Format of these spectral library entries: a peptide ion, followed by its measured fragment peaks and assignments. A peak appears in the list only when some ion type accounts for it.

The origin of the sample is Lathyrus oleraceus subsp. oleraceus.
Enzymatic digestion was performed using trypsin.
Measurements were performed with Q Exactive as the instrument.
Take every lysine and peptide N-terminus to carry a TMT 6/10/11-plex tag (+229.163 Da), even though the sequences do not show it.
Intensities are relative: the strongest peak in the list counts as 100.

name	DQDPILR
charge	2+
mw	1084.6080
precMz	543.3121
112.087 (2.84%) = Imm-R-NH3
158.092 (7.70%) = y1-NH3
175.119 (39.75%) = y1
183.149 (13.92%) = int(PI-CO)
211.144 (12.09%) = int(PI)
230.170 (19.41%) = whole tag
244.093 (1.57%) = int(QD)
271.177 (12.38%) = y2-NH3
288.203 (4.71%) = y2
324.229 (4.03%) = int(PIL)
345.197 (18.62%) = b1
384.261 (1.49%) = y3-NH3
445.261 (7.95%) = a2
473.256 (17.02%) = b2
480.330 (1.34%) = y4-H2O
481.313 (10.92%) = y4-NH3
498.340 (100.00%) = y4
570.272 (1.78%) = b3-H2O
588.283 (81.88%) = b3
685.337 (11.21%) = b4
741.425 (6.02%) = y6
770.423 (8.74%) = a5
798.418 (7.07%) = b5
1085.616 (11.45%) = prec
END
Posterior probability: 0.99

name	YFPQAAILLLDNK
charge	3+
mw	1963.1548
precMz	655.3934
120.081 (40.89%) = Imm-F
136.076 (9.93%) = Imm-Y
230.170 (68.99%) = whole tag
303.178 (5.75%) = y3^2
376.275 (27.49%) = y1
393.233 (14.50%) = b1
490.319 (39.58%) = y2
540.302 (71.58%) = b2
605.344 (23.88%) = y3
718.429 (23.14%) = y4
765.412 (100.00%) = b4
831.512 (9.49%) = y5
836.450 (82.52%) = b5
907.487 (36.28%) = b6
1020.574 (14.44%) = b7
END
Posterior probability: 0.99

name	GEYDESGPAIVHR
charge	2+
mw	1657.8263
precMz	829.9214
110.072 (52.93%) = Imm-H
112.087 (6.48%) = Imm-R-NH3
158.093 (16.80%) = y1-NH3
175.119 (91.60%) = y1
226.118 (6.30%) = int(GPA)
230.170 (58.79%) = whole tag
237.135 (19.78%) = int(VH)
259.197 (8.38%) = a1
282.182 (7.51%) = int(PAI)
287.191 (16.92%) = b1
295.152 (31.61%) = y2-NH3
312.177 (21.17%) = y2
313.151 (7.53%) = int(SGPA)
388.239 (30.49%) = a2
394.220 (12.14%) = y3-NH3
411.246 (9.76%) = y3
416.235 (48.38%) = b2
524.330 (7.76%) = y4
551.302 (11.84%) = a3
579.298 (15.75%) = b3
694.325 (97.73%) = b4
749.445 (15.97%) = y7
795.372 (10.53%) = a5
823.366 (23.64%) = b5
836.474 (45.84%) = y8
882.402 (6.95%) = a6
892.393 (8.24%) = b6-H2O
910.399 (20.49%) = b6
947.499 (6.88%) = y9-H2O
949.412 (15.50%) = b7-H2O
965.514 (62.51%) = y9
967.420 (74.93%) = b7
1064.478 (13.41%) = b8
1107.519 (38.34%) = a9
1135.512 (84.08%) = b9
1220.600 (18.35%) = a10
1243.607 (13.22%) = y11
1248.600 (26.79%) = b10
1347.666 (12.84%) = b11
1658.834 (100.00%) = prec
END
Posterior probability: 0.99

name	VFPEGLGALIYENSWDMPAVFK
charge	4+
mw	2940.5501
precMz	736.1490
120.081 (12.62%) = Imm-F
136.076 (19.93%) = Imm-Y
141.102 (14.67%) = int(PA-CO)
159.092 (13.02%) = Imm-W
169.097 (22.79%) = int(PA)
202.082 (5.80%) = int(NS)
228.134 (5.16%) = int(GLG)
230.170 (31.62%) = whole tag
244.092 (5.27%) = int(EN)
265.117 (6.04%) = int(YE-CO)
293.113 (8.00%) = int(YE)
301.244 (5.89%) = a1
302.115 (6.85%) = int(WD)
329.238 (20.09%) = b1
376.275 (64.06%) = y1
476.308 (48.41%) = b2
523.345 (82.32%) = y2
622.414 (41.09%) = y3
693.454 (13.95%) = y4
702.401 (16.16%) = b4
741.415 (13.23%) = b5-H2O
759.423 (100.00%) = b5
790.504 (53.08%) = y5
929.531 (58.15%) = b7
972.574 (11.34%) = a8
1000.567 (40.19%) = b8
1113.654 (21.47%) = b9
END
Posterior probability: 0.99

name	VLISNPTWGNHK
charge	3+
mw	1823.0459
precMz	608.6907
110.072 (25.10%) = Imm-H
159.092 (48.71%) = Imm-W
171.113 (14.83%) = int(PT-CO)
181.097 (4.93%) = int(PT-H2O)
199.107 (4.79%) = int(PT)
202.082 (3.52%) = int(SN)
230.170 (100.00%) = whole tag
257.171 (17.25%) = y2^2
301.243 (24.18%) = a1
314.192 (4.35%) = y3^2
329.238 (53.71%) = b1
334.190 (6.99%) = y4-NH3^2
342.703 (4.70%) = y4^2
376.275 (63.67%) = y1
414.327 (5.04%) = a2
427.228 (3.78%) = y5-NH3^2
442.322 (92.48%) = b2
513.335 (23.50%) = y2
527.411 (5.41%) = a3
534.792 (4.74%) = y7^2
555.406 (43.63%) = b3
624.426 (27.93%) = b4-H2O
627.377 (9.94%) = y3
642.439 (39.36%) = b4
667.375 (3.45%) = y4-NH3
684.398 (31.76%) = y4
728.488 (12.65%) = a5
738.471 (21.79%) = b5-H2O
756.481 (60.69%) = b5
870.478 (24.30%) = y5
END
Posterior probability: 0.99

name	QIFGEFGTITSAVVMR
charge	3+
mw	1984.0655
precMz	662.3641
120.081 (100.00%) = Imm-F
158.092 (8.97%) = y1-NH3
159.076 (7.55%) = int(GT)
175.119 (28.81%) = y1
187.071 (7.59%) = int(GE)
187.144 (8.17%) = int(TI-CO)
203.121 (4.55%) = int(VM-CO)
205.097 (7.07%) = int(FG)
215.139 (5.38%) = int(TI)
230.170 (28.44%) = whole tag
231.115 (5.18%) = int(VM)
242.114 (13.65%) = int(TSA-H2O)
258.145 (11.83%) = int(SAV)
260.125 (9.00%) = int(TSA)
306.160 (7.26%) = y2
330.234 (14.71%) = a1
358.228 (56.15%) = b1
359.193 (9.25%) = int(TSAV)
388.201 (7.95%) = y3-NH3
405.227 (8.34%) = y3
443.322 (10.74%) = a2
471.313 (60.06%) = b2
504.297 (16.60%) = y4
575.333 (15.09%) = y5
590.387 (6.37%) = a3
618.381 (41.09%) = b3
675.402 (45.46%) = b4
745.404 (4.89%) = y7-H2O
763.413 (75.98%) = y7
776.450 (35.77%) = a5
804.445 (96.14%) = b5
876.496 (14.70%) = y8
923.517 (5.08%) = a6
951.512 (18.12%) = b6
977.545 (3.85%) = y9
1008.533 (17.74%) = b7
1034.564 (11.88%) = y10
1091.567 (15.39%) = b8-H2O
1109.573 (5.63%) = b8
END
Posterior probability: 0.99